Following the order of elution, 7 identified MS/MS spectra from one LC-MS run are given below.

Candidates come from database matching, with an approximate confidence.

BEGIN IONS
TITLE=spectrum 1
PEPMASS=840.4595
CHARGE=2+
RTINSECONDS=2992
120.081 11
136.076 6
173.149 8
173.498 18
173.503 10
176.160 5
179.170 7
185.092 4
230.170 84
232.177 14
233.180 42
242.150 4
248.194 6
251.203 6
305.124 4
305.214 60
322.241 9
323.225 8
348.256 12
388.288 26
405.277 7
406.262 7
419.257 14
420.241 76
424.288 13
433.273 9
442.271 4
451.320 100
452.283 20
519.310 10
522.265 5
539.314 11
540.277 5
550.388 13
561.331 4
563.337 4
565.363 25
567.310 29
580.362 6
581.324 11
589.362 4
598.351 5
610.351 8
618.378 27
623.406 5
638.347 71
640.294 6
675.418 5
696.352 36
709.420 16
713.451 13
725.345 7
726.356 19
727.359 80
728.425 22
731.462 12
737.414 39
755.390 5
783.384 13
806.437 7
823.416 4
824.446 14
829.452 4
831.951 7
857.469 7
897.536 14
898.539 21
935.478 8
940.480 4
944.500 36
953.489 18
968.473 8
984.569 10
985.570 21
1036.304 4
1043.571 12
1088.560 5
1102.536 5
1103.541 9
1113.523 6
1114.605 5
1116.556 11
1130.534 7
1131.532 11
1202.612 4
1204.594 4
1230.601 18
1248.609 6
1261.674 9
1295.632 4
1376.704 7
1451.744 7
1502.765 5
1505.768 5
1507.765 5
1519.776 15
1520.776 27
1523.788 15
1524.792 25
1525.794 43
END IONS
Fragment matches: 451.320 y(1); 550.388 y(2); 713.451 y(3); 897.536 y(5); 984.569 y(6); 452.283 b(1); 581.324 b(2); 696.352 b(3); 783.384 b(4); 1130.534 b(7); 424.288 a(1); 755.390 a(4); 1102.536 a(7); 831.951 p-NH3^2; 120.081 imm F; 136.076 imm Y; 305.214 tag ion
Proposed peptide: [TMTpro]-FEDSPSYVK[TMTpro]
Confidence: very strong
Mods: a TMTpro tag on the N-terminus and a TMTpro tag on K9
Calculated mass: 1678.9063 Da
From protein: SWI/SNF related, matrix associated, actin dependent regulator of chromatin, subfamily a, member 5 (Smarca5, A0A8I5ZQQ5)
Observed mass: 1678.904 Da

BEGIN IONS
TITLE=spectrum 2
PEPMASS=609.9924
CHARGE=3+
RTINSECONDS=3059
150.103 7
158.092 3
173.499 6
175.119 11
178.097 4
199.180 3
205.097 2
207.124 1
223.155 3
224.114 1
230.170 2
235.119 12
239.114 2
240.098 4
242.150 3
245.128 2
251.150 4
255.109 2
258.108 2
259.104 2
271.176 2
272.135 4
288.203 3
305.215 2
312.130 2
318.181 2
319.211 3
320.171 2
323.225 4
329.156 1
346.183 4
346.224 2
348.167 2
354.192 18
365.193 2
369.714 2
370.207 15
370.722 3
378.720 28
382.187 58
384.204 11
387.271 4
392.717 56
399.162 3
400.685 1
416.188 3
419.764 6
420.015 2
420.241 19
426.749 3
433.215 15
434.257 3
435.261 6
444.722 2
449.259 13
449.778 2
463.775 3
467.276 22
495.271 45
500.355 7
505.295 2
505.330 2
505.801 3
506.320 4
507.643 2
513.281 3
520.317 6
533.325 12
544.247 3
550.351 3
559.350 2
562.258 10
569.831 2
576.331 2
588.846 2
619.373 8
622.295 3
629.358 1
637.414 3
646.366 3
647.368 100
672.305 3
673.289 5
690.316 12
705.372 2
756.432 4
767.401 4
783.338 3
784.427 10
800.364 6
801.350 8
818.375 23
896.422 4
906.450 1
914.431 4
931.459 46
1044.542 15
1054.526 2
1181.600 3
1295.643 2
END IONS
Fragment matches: 175.119 y(1); 346.183 y(3); 433.215 y(4); 562.258 y(5); 690.316 y(6); 818.375 y(7); 931.459 y(8); 1044.542 y(9); 1181.600 y(10); 1295.643 y(11); 420.241 b(1); 533.325 b(2); 647.368 b(3); 784.427 b(4); 392.717 b(4)^2; 449.259 b(5)^2; 505.801 b(6)^2; 569.831 b(7)^2; 158.092 y(1)-NH3; 272.135 y(2)-NH3; 329.156 y(3)-NH3; 416.188 y(4)-NH3; 544.247 y(5)-H2O; 672.305 y(6)-H2O; 673.289 y(6)-NH3; 800.364 y(7)-H2O; 801.350 y(7)-NH3; 400.685 y(7)-H2O^2; 914.431 y(8)-NH3; 629.358 b(3)-H2O; 767.401 b(4)-NH3; 384.204 b(4)-NH3^2; 505.330 a(2); 619.373 a(3); 756.432 a(4); 223.155 internal HL-CO; 240.098 internal QE-H2O; 242.150 internal LQ; 251.150 internal HL; 258.108 internal QE; 259.104 internal SGN; 365.193 internal LNH; 370.207 internal LQQ; 305.215 tag ion
Proposed peptide: [TMTpro]-DLNHLLQQESGNR
Confidence: very strong
Mods: a TMTpro tag on the N-terminus
Calculated mass: 1826.9560 Da
Observed mass: 1826.955 Da

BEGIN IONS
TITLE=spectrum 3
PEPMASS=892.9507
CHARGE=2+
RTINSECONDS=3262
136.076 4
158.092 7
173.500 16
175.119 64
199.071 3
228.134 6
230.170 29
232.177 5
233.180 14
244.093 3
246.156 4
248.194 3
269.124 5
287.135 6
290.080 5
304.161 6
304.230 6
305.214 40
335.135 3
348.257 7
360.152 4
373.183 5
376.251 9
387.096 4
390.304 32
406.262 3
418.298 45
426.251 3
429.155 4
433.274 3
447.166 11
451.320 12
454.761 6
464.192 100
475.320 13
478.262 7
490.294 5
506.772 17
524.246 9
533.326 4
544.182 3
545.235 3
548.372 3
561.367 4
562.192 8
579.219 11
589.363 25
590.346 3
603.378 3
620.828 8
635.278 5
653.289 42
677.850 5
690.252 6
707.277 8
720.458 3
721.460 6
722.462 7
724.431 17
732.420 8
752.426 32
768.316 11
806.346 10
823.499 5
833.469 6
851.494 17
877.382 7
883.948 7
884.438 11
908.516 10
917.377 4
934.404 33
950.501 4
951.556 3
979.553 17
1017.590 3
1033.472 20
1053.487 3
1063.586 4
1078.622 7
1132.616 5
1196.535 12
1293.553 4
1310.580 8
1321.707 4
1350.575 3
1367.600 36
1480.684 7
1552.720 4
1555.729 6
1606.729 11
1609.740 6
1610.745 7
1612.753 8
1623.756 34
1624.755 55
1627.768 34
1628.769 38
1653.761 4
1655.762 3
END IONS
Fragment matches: 175.119 y(1); 304.161 y(2); 464.192 y(3); 579.219 y(4); 707.277 y(5); 806.346 y(6); 877.382 y(7); 934.404 y(8); 1033.472 y(9); 1196.535 y(10); 1310.580 y(11); 1367.600 y(12); 418.298 b(1); 475.320 b(2); 589.363 b(3); 752.426 b(4); 851.494 b(5); 908.516 b(6); 979.553 b(7); 1078.622 b(8); 1321.707 b(10); 158.092 y(1)-NH3; 287.135 y(2)-NH3; 447.166 y(3)-NH3; 562.192 y(4)-NH3; 690.252 y(5)-NH3; 917.377 y(8)-NH3; 1293.553 y(11)-NH3; 1350.575 y(12)-NH3; 390.304 a(1); 561.367 a(3); 724.431 a(4); 823.499 a(5); 951.556 a(7); 883.948 p-H2O^2; 884.438 p-NH3^2; 228.134 internal VQ; 244.093 internal QD; 290.080 internal C[Carbamidomethyl]E; 335.135 internal GNY; 136.076 imm Y; 305.214 tag ion
Proposed peptide: [TMTpro]-LGNYVGAVQDC[Carbamidomethyl]ER
Confidence: very strong
Mods: a TMTpro tag on the N-terminus and carbamidomethylation on C11
Calculated mass: 1783.8848 Da
From protein: Small glutamine-rich tetratricopeptide repeat-containing protein alpha (Sgta, O70593)
Observed mass: 1783.887 Da

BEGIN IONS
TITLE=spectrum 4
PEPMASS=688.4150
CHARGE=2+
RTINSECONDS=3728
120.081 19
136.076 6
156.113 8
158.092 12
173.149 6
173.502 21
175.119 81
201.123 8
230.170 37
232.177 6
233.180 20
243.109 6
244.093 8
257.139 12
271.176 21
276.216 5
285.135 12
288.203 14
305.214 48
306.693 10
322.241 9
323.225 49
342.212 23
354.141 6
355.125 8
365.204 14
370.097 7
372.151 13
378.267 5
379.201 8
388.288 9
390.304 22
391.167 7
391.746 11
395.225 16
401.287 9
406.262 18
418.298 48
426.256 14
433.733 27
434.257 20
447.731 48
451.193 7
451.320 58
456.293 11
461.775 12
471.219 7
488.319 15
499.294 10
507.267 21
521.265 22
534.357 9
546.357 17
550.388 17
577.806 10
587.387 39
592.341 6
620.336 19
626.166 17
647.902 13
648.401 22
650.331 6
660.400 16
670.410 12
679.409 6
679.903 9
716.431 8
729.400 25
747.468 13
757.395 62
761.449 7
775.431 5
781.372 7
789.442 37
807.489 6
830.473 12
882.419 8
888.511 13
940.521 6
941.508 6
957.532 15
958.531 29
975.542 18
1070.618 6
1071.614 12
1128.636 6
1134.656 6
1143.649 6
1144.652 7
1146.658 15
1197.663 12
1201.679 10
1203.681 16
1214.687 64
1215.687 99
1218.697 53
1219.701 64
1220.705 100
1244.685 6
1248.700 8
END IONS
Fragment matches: 175.119 y(1); 288.203 y(2); 401.287 y(3); 488.319 y(4); 587.387 y(5); 716.431 y(6); 830.473 y(7); 958.531 y(8); 418.298 b(1); 546.357 b(2); 660.400 b(3); 789.442 b(4); 888.511 b(5); 975.542 b(6); 158.092 y(1)-NH3; 271.176 y(2)-NH3; 940.521 y(8)-H2O; 941.508 y(8)-NH3; 957.532 b(6)-H2O; 1070.618 b(7)-H2O; 390.304 a(1); 761.449 a(4); 679.409 p-H2O^2; 679.903 p-NH3^2; 354.141 internal QNE-H2O; 372.151 internal QNE; 471.219 internal QNEV; 305.214 tag ion
Proposed peptide: [TMTpro]-IQNEVSILR
Confidence: very strong
Mods: a TMTpro tag on the N-terminus
Calculated mass: 1374.8156 Da
Observed mass: 1374.815 Da

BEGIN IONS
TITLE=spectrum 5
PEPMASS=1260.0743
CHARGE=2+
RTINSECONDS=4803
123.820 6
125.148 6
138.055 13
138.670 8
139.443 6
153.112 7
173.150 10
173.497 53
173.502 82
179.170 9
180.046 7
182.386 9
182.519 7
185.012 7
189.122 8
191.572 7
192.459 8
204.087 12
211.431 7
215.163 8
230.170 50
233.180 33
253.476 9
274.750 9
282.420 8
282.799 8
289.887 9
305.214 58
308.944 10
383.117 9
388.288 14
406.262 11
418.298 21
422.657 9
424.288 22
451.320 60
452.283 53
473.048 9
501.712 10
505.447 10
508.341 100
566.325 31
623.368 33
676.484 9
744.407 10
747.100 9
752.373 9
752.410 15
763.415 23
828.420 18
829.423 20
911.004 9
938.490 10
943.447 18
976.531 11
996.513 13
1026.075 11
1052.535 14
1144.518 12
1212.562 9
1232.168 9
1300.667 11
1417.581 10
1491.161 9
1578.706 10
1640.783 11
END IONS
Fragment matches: 451.320 y(1); 508.341 y(2); 623.368 y(3); 752.410 y(4); 938.490 y(5); 1052.535 y(7); 1212.562 y(8); 452.283 b(1); 566.325 b(2); 828.420 b(4); 943.447 b(5); 1144.518 b(8); 424.288 a(1); 305.214 tag ion
Proposed peptide: [TMTpro]-FNFDDGGSYC[Carbamidomethyl]GGWEDGK[TMTpro]
Confidence: very strong
Mods: a TMTpro tag on the N-terminus, carbamidomethylation on C10 and a TMTpro tag on K17
Calculated mass: 2518.1356 Da
From protein: Junctophilin (Jph3, D3ZWH2)
Observed mass: 2518.134 Da

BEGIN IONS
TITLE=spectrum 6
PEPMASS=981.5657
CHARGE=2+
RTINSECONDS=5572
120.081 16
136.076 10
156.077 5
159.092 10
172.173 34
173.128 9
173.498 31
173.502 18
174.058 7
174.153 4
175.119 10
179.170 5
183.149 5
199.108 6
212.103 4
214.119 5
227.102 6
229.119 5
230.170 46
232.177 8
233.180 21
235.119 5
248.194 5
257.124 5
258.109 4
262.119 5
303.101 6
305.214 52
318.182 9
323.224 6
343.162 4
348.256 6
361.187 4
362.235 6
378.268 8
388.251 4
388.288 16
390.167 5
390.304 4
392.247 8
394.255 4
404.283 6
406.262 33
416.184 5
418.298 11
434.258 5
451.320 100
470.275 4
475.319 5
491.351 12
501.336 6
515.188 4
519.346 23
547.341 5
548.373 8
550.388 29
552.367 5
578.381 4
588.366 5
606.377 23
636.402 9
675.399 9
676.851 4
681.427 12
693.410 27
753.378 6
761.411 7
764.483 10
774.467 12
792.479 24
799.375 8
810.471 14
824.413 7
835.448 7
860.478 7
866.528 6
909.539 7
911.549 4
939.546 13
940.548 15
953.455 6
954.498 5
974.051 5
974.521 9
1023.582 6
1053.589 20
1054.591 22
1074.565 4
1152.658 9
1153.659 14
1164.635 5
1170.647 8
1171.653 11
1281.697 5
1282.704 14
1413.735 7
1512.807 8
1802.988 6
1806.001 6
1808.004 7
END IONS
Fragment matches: 451.320 y(1); 550.388 y(2); 681.427 y(3); 810.471 y(4); 909.539 y(5); 1023.582 y(6); 1170.647 y(7); 406.262 b(1); 519.346 b(2); 606.377 b(3); 693.410 b(4); 792.479 b(5); 939.546 b(6); 1053.589 b(7); 1152.658 b(8); 1281.697 b(9); 501.336 b(2)-H2O; 588.366 b(3)-H2O; 675.399 b(4)-H2O; 774.467 b(5)-H2O; 378.268 a(1); 491.351 a(2); 578.381 a(3); 764.483 a(5); 911.549 a(6); 343.162 internal NVE; 361.187 internal VFN; 120.081 imm F; 305.214 tag ion; 940.548 b(6) iso1; 1054.591 b(7) iso1; 1171.653 y(7) iso1
Proposed peptide: [TMTpro]-TLSSVFNVEMVK[TMTpro]
Confidence: very strong
Mods: a TMTpro tag on the N-terminus and a TMTpro tag on K12
Calculated mass: 1961.1153 Da
From protein: ATP synthase mitochondrial F1 complex assembly factor 1 (Predicted), isoform CRA_a (Atpaf1, A6JZ48)
Observed mass: 1961.117 Da

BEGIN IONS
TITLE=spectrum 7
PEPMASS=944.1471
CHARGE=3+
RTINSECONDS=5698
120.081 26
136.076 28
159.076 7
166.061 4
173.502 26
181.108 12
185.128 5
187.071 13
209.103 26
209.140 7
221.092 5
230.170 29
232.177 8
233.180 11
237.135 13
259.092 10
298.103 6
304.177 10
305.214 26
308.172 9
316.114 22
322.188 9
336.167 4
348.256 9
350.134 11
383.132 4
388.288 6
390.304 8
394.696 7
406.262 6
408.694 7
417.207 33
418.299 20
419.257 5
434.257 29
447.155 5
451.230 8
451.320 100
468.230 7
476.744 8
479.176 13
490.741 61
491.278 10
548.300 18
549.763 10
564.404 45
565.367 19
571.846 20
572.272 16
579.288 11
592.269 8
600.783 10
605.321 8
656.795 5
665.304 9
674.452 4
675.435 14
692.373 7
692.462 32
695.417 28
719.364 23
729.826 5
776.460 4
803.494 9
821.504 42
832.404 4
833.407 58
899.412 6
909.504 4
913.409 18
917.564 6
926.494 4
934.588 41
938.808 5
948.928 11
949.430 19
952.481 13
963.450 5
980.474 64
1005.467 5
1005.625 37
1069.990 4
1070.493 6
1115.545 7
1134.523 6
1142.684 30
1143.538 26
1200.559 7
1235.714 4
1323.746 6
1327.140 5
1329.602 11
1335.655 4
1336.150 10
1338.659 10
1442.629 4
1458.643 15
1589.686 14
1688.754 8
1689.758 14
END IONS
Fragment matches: 451.320 y(1); 564.404 y(2); 692.462 y(3); 821.504 y(4); 934.588 y(5); 1005.625 y(6); 1142.684 y(7); 571.846 y(7)^2; 434.257 b(1); 491.278 b(2); 548.300 b(3); 605.321 b(4); 719.364 b(5); 833.407 b(6); 980.474 b(7); 1143.538 b(8); 1200.559 b(9); 1329.602 b(10); 1458.643 b(11); 1589.686 b(12); 1688.754 b(13); 913.409 b(14)^2; 948.928 b(15)^2; 1005.467 b(16)^2; 1069.990 b(17)^2; 674.452 y(3)-H2O; 675.435 y(3)-NH3; 803.494 y(4)-H2O; 917.564 y(5)-NH3; 963.450 b(7)-NH3; 406.262 a(1); 952.481 a(7); 1115.545 a(8); 159.076 internal GE-CO; 181.108 internal HA-CO; 185.128 internal AL; 187.071 internal GE; 209.103 internal HA; 209.140 internal VH-CO; 221.092 internal YG; 237.135 internal VH; 259.092 internal EE; 298.103 internal GEE-H2O; 308.172 internal VHA; 316.114 internal GEE; 322.188 internal HAL; 350.134 internal YGE; 447.155 internal GEEM; 451.230 internal HALE; 479.176 internal YGEE; 120.081 imm F; 136.076 imm Y; 305.214 tag ion; 949.430 b(15)^2 iso1; 1070.493 b(17)^2 iso1; 1689.758 b(13) iso1
Proposed peptide: [TMTpro]-EGGGNNFYGEEMVHALEQLK[TMTpro]
Confidence: very strong
Mods: a TMTpro tag on the N-terminus and a TMTpro tag on K20
Calculated mass: 2829.4253 Da
From protein: Glutathione synthetase (Gss, P46413)
Observed mass: 2829.419 Da

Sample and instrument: Derived from Rattus norvegicus. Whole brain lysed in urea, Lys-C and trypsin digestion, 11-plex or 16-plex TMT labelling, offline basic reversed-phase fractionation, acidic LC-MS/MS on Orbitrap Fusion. Sample details: material: whole brain. Digestion was done with trypsin. Recorded with HCD fragmentation (instrument: Orbitrap Fusion).